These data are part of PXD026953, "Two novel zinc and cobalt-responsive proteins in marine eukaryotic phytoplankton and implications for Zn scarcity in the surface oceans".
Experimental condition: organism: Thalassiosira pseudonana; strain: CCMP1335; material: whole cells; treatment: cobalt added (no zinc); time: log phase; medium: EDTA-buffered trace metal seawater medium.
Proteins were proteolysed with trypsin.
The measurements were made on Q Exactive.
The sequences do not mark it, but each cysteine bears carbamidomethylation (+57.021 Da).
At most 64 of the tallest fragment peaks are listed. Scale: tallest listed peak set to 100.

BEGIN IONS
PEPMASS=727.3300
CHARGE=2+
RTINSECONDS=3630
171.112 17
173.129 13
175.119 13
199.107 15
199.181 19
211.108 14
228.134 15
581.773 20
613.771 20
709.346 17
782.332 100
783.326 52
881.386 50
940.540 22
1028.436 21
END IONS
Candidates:
1. LNPTM[Oxidation]VGFDQCR: 90%
Calculated monoisotopic mass: 1452.6490 Da
Share of listed intensity explained: 70%
Bond coverage: 5 of 11
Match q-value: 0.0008
Measured neutral mass: 1452.645 Da
Peak assignments:
171.112	int PT-CO
175.119	y1+
199.107	int PT
211.108	b2-NH3+
228.134	b2+
581.773	y10-CH4SO++
613.771	y10++
782.332	y6+
881.386	y7+
1028.436	y8+